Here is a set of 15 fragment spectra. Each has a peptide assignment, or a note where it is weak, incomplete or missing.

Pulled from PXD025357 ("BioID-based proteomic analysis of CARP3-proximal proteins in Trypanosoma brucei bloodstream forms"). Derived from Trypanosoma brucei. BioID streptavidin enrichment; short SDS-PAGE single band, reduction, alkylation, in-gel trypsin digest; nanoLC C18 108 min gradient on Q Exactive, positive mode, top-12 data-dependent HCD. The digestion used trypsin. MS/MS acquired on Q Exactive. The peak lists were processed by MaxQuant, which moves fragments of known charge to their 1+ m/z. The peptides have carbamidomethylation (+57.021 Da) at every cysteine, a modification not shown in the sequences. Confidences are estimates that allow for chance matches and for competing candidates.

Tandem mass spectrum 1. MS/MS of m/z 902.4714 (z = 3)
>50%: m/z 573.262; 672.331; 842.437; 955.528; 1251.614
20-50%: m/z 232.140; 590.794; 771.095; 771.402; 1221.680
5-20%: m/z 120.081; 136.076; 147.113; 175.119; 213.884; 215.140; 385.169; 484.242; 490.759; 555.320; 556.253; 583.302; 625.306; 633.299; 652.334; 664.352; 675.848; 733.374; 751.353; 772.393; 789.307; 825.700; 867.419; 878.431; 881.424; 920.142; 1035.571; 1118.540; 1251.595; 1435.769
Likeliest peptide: VNAHMSVQLAEAVVDSVLAVVPEDGR
Confidence: 0.90
Formula: C116H193N33O39S
Calculated monoisotopic mass: 2704.3854 Da
Precursor mass error: +2.6 ppm
Matched intensity: 66%
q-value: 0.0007
Protein match: T-complex protein 1, zeta subunit, putative (Tb11.02.0750, Q386I7)
Organism: Trypanosoma brucei
Residues whose order the peaks leave open: V1-Q8, A10-E11, V14-V17, P22-D24
Interpreted peaks:
mz,ion
175.119,y(1)
232.140,y(2)
573.262,y(5)
672.331,y(6)
771.402,y(7)
842.437,y(8)
955.528,y(9)
867.419,b(8)
490.759,b(9)++
590.794,b(11)++
1251.614,b(12)
675.848,b(13)++

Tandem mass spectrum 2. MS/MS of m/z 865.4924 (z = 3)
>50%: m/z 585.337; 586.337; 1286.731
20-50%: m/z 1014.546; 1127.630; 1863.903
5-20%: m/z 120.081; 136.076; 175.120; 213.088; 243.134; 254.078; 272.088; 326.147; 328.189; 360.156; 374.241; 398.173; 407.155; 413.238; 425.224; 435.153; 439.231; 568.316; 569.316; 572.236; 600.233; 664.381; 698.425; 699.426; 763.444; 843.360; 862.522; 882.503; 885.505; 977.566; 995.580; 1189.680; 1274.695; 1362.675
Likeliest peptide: KEVVEPVTILEAPPMVVVGIVGYR
Confidence: 0.90
Formula: C120H200N28O33S
Calculated monoisotopic mass: 2593.4553 Da
Precursor mass error: +0.0 ppm
Matched intensity: 31%
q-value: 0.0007
Residues whose order the peaks leave open: K1-T8, L10-A12, P14-V16, G19-Y23
Interpreted peaks:
mz,ion
175.120,y(1)
664.381,y(6)
763.444,y(7)
862.522,y(8)
1189.680,y(11)
1286.731,y(12)
882.503,b(8)
995.580,b(9)
977.566,b(9)-H2O
328.189,int. EVV
425.224,int. PPMV
136.076,immonium Y

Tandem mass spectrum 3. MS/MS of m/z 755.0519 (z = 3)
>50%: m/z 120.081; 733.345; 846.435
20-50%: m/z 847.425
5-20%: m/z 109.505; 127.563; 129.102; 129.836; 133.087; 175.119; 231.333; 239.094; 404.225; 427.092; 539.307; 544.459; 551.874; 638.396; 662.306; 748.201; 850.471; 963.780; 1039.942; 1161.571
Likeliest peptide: ESSFPISGALLDTVIAEEASAR
Confidence: 0.90
Formula: C98H159N25O36
Calculated monoisotopic mass: 2262.1380 Da
Precursor mass error: -1.8 ppm
Matched intensity: 60%
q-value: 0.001
Protein match: Uncharacterized protein (Tb11.46.0004, Q386V6)
Organism: Trypanosoma brucei
Residues whose order the peaks leave open: E1-L11, D12-V14, A19-A21
Interpreted peaks:
mz,ion
175.119,y(1)
404.225,y(4)
662.306,y(6)
733.345,y(7)
846.435,y(8)
1161.571,y(11)
120.081,immonium F

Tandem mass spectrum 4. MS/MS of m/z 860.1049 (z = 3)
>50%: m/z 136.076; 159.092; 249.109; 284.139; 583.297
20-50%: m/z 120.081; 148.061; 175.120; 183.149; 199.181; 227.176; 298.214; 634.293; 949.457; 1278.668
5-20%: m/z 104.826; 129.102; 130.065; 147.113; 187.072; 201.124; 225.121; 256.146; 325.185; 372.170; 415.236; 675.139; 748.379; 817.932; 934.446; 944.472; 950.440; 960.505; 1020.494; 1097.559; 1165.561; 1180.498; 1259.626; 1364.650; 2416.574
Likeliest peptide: DPIQRPTVEELLQDPWILGETE
Confidence: 0.60
Next best: none of these (0.40)
Interpreted peaks:
mz,ion
148.061,y(1)
249.109,y(2)
944.472,y(8)
583.297,b(10)++
1278.668,b(11)
817.932,b(14)++
159.092,immonium W

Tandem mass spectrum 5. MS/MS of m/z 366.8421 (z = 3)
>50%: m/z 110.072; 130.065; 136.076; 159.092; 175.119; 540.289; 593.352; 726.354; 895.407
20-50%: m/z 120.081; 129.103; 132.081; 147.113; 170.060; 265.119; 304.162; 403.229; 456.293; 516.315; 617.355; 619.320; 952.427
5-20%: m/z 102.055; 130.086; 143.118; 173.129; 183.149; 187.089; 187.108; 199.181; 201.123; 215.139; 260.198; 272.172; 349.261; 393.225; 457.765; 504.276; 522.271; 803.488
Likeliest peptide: WWGEHVER
Confidence: 0.99
Formula: C51H67N15O13
Calculated monoisotopic mass: 1097.5043 Da
Precursor mass error: +0.2 ppm
Matched intensity: 37%
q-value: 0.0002
Protein match: GPI transamidase component Tta2 (Tb10.70.2130, Q38B93)
Organism: Trypanosoma brucei
Residues whose order the peaks leave open: G3-E4
Interpreted peaks:
mz,ion
175.119,y(1)
304.162,y(2)
403.229,y(3)
540.289,y(4)
726.354,y(6)
895.407,y(7)-NH3
102.055,immonium E
110.072,immonium H
159.092,immonium W

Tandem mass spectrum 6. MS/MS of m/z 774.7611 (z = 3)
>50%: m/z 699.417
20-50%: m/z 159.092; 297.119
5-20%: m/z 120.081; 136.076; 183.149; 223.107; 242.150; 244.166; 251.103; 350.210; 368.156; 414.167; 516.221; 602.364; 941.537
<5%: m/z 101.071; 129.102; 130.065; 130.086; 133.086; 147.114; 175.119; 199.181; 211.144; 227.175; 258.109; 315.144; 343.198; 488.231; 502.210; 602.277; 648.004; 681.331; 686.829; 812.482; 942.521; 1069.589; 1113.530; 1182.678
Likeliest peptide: SYYIATLQTVIQEIPGAVVTR
Confidence: 0.90
Formula: C106H172N26O32
Calculated monoisotopic mass: 2321.2631 Da
Precursor mass error: -0.7 ppm
Matched intensity: 57%
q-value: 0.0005
Protein match: NAD-specific glutamate dehydrogenase (Tb09.160.4310, Q38EX6)
Organism: Trypanosoma brucei
Residues whose order the peaks leave open: S1-Y2, I4-T6, L7-V10, E13-I14, G16-T20
Interpreted peaks:
mz,ion
175.119,y(1)
602.364,y(6)
699.417,y(7)
350.210,y(7)++
941.537,y(9)
1069.589,y(10)
1182.678,y(11)
812.482,y(15)++
251.103,b(2)
414.167,b(3)
681.331,b(6)-H2O
223.107,a(2)
183.149,int. IP-CO
211.144,int. IP
242.150,int. LQ
258.109,int. QE
343.198,int. TLQ
101.071,immonium Q
136.076,immonium Y

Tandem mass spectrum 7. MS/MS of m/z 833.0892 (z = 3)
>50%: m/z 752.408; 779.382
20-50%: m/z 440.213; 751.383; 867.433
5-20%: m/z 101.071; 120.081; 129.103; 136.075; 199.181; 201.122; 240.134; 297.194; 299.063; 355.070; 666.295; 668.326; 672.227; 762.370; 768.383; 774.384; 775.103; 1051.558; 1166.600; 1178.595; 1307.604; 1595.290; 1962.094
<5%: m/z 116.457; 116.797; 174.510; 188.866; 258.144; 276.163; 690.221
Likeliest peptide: HGGTGAQGIPGGIDLDAIDPYAVFR
Confidence: 0.90
Formula: C111H169N31O35
Calculated monoisotopic mass: 2496.2397 Da
Precursor mass error: +2.4 ppm
Matched intensity: 69%
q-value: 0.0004
Protein match: Chaperone protein DNAJ, putative (Tb11.01.6780, Q381S2)
Organism: Trypanosoma brucei
Residues whose order the peaks leave open: H1-G8, P10-L15, A17-I18, P20-R25
Interpreted peaks:
mz,ion
752.408,y(6)
867.433,y(7)
1051.558,y(9)
1166.600,y(10)
666.295,b(8)
779.382,b(9)
774.384,y(14)-NH3++
751.383,a(9)
440.213,int. PGGID
101.071,immonium Q
120.081,immonium F
136.075,immonium Y

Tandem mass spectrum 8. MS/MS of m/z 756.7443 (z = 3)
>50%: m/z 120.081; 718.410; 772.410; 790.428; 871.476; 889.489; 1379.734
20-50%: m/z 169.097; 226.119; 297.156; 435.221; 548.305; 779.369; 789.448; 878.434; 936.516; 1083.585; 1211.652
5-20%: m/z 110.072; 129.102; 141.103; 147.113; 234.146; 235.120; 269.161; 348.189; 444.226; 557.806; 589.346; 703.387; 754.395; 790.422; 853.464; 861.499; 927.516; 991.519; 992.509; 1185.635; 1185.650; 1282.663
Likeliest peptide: HPQLLNSVPAGAFFAGLLSNSK
Confidence: 0.99
Formula: C104H162N28O29
Calculated monoisotopic mass: 2267.2063 Da
Precursor mass error: +2.1 ppm
Matched intensity: 82%
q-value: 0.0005
Protein match: Phospholipase A1, putative (TB927.1.4830, Q4GY96)
Organism: Trypanosoma brucei
Residues whose order the peaks leave open: H1-P2, Q3-L5, P9-A10, G16-L17
Interpreted peaks:
mz,ion
147.113,y(1)
234.146,y(2)
348.189,y(3)
435.221,y(4)
548.305,y(5)
718.410,y(7)
789.448,y(8)
936.516,y(9)
1083.585,y(10)
1211.652,y(12)
1379.734,y(14)
235.120,b(2)
589.346,b(5)
703.387,b(6)
790.422,b(7)
889.489,b(8)
557.806,b(11)++
1185.635,b(12)
129.102,y(1)-H2O
772.410,b(7)-H2O
871.476,b(8)-H2O
861.499,a(8)
141.103,int. PA-CO
169.097,int. PA
226.119,int. PQ
297.156,int. PAGA
444.226,int. PAGAF
110.072,immonium H
120.081,immonium F

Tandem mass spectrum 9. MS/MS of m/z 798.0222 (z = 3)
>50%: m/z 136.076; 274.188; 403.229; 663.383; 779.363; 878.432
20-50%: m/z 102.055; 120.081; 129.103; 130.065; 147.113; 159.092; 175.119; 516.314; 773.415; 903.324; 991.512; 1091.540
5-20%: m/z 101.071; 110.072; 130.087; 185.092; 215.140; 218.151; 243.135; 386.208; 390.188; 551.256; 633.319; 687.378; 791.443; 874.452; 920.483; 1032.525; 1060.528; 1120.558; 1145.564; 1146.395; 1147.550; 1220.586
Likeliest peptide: HAM[Oxidation]PDGDYWGVDGTTGDIVDVR
Confidence: 0.90
Formula: C102H150N28O37S
Calculated monoisotopic mass: 2391.0437 Da
Precursor mass error: +0.4 ppm
Matched intensity: 32%
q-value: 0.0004
Protein match: T-complex protein 1 subunit gamma (Tb08.28L1.90, Q57YZ8)
Organism: Trypanosoma brucei
Residues whose order the peaks leave open: H1-Y8, W9-V11, G13-T14, G16-D20
Interpreted peaks:
mz,ion
175.119,y(1)
274.188,y(2)
773.415,y(7)
874.452,y(8)
1032.525,y(10)
1147.550,y(11)
903.324,b(8)
110.072,immonium H
136.076,immonium Y
159.092,immonium W

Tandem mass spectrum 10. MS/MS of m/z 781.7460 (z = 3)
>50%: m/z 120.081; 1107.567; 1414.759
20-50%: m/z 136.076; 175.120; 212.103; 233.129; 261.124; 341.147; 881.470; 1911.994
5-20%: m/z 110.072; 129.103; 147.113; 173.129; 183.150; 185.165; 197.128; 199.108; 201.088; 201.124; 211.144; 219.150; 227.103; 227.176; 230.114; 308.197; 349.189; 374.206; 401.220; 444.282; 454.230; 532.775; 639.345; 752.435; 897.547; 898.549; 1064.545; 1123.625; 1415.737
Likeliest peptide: ASAFVPNELPPLPEELSYLTR
Confidence: 0.90
Formula: C108H167N25O33
Calculated monoisotopic mass: 2342.2158 Da
Precursor mass error: +0.2 ppm
Matched intensity: 69%
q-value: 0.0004
Protein match: Dynein heavy chain, putative (Tb11.01.3010, Q383F6)
Organism: Trypanosoma brucei
Residues whose order the peaks leave open: A1-A3, F4-L9, P10-L12, P13-E14, S17-T20
Interpreted peaks:
mz,ion
175.120,y(1)
639.345,y(5)
752.435,y(6)
881.470,y(7)
1107.567,y(9)
1414.759,y(12)
230.114,b(3)
212.103,b(3)-H2O
173.129,int. LS-CO
183.150,int. LP-CO
197.128,int. VP
199.108,int. PE-CO
201.124,int. LS
211.144,int. LP
227.103,int. PE
308.197,int. LPP
341.147,int. PNE
454.230,int. PNEL
120.081,immonium F
136.076,immonium Y

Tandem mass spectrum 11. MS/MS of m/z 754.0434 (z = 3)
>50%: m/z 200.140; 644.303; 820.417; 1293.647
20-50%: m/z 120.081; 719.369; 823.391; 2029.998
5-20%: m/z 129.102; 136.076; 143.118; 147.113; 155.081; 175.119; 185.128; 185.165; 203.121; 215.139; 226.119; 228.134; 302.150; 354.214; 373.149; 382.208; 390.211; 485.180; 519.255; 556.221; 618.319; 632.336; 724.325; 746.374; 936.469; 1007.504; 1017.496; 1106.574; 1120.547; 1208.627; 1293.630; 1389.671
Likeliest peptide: NIPGAGVFDPTASNVTSLESQR
Confidence: 0.90
Formula: C96H154N28O35
Calculated monoisotopic mass: 2259.1131 Da
Precursor mass error: -2.1 ppm
Matched intensity: 43%
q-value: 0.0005
Protein match: Cyclic nucleotide-binding domain-containing protein (Tb03.48K5.800, Q582N5)
Organism: Trypanosoma brucei
Residues whose order the peaks leave open: N1-I2, P3-G4, A5-V15, S20-Q21
Interpreted peaks:
mz,ion
175.119,y(1)
390.211,y(3)
519.255,y(4)
632.336,y(5)
719.369,y(6)
820.417,y(7)
228.134,b(2)
382.208,b(4)
200.140,a(2)
354.214,a(4)
155.081,int. PG
226.119,int. PGA
120.081,immonium F

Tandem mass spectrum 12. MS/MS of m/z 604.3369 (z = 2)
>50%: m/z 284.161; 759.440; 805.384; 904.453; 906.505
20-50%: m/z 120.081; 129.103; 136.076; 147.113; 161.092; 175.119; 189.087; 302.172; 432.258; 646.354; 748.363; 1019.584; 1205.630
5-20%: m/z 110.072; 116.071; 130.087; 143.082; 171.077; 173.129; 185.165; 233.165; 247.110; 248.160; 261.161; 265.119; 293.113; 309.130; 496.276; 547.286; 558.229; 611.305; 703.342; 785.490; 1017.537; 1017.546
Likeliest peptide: STLFLVDKER
Confidence: 0.99
Formula: C54H90N14O17
Calculated monoisotopic mass: 1206.6608 Da
Precursor mass error: -1.3 ppm
Matched intensity: 49%
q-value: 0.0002
Residues whose order the peaks leave open: S1-T2, K8-E9
Interpreted peaks:
mz,ion
175.119,y(1)
432.258,y(3)
547.286,y(4)
646.354,y(5)
759.440,y(6)
906.505,y(7)
1019.584,y(8)
189.087,b(2)
302.172,b(3)
171.077,b(2)-H2O
284.161,b(3)-H2O
161.092,a(2)
233.165,int. LF-CO
261.161,int. LF
120.081,immonium F

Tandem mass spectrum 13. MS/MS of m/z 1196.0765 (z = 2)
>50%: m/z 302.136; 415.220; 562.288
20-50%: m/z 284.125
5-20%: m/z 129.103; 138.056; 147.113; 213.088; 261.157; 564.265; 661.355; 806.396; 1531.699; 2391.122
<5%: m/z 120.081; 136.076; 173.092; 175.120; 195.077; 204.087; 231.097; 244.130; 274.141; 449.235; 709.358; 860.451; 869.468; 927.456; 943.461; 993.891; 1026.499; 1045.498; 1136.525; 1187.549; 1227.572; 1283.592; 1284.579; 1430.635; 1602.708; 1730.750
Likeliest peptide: [Acetyl]-STALFVQATFFNTDNKSTDNK
Confidence: 0.99
Formula: C105H159N27O37
Calculated monoisotopic mass: 2390.1390 Da
Precursor mass error: -0.2 ppm
Matched intensity: 86%
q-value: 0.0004
Protein match: Amidinotransferase (Tb04.2L9.440, Q581V1)
Organism: Trypanosoma brucei
Residues whose order the peaks leave open: S1-T2, Q7-A8, N12-D14, N15-K16, S17-D19
Interpreted peaks:
mz,ion
147.113,y(1)
261.157,y(2)
564.265,y(5)
806.396,y(7)
1136.525,y(10)
1283.592,y(11)
1430.635,y(12)
1531.699,y(13)
1045.498,y(18)++
231.097,b(2)
302.136,b(3)
415.220,b(4)
562.288,b(5)
661.355,b(6)
860.451,b(8)
129.103,y(1)-H2O
244.130,y(2)-NH3
213.088,b(2)-H2O
284.125,b(3)-H2O
274.141,a(3)
1187.549,parent-NH3++
173.092,int. TA
120.081,immonium F

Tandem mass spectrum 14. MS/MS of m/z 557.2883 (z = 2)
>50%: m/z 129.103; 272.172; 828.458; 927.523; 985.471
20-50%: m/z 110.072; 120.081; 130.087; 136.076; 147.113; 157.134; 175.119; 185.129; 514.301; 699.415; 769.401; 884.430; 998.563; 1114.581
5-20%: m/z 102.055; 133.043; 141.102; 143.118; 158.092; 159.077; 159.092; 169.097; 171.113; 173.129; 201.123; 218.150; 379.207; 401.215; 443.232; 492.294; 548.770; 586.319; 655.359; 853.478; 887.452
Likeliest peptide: KTDNYIGFR
Confidence: 0.99
Formula: C50H76N14O15
Calculated monoisotopic mass: 1112.5615 Da
Precursor mass error: +0.5 ppm
Matched intensity: 26%
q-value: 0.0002
Protein match: Uncharacterized protein (Tb09.211.1390, Q38E16)
Organism: Trypanosoma brucei
Residues whose order the peaks leave open: G7-F8
Interpreted peaks:
mz,ion
175.119,y(1)
379.207,y(3)
492.294,y(4)
655.359,y(5)
769.401,y(6)
884.430,y(7)
985.471,y(8)
158.092,y(1)-NH3
548.770,parent-NH3++
120.081,immonium F
136.076,immonium Y

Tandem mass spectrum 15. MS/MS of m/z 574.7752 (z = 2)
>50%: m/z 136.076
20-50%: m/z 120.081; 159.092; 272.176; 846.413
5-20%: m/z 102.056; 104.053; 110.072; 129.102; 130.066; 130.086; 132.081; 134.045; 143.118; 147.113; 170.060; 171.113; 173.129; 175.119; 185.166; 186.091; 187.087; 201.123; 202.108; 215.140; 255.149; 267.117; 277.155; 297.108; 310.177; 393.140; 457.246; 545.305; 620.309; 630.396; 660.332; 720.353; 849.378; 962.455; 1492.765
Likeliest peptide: WINDYFYK
Confidence: 0.99
Formula: C58H73N11O14
Calculated monoisotopic mass: 1147.5338 Da
Precursor mass error: +1.7 ppm
Matched intensity: 51%
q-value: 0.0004
Residues whose order the peaks leave open: N3-D4
Interpreted peaks:
mz,ion
147.113,y(1)
310.177,y(2)
457.246,y(3)
620.309,y(4)
849.378,y(6)
962.455,y(7)
129.102,y(1)-H2O
130.086,y(1)-NH3
272.176,a(2)
393.140,int. NDY
120.081,immonium F
136.076,immonium Y
159.092,immonium W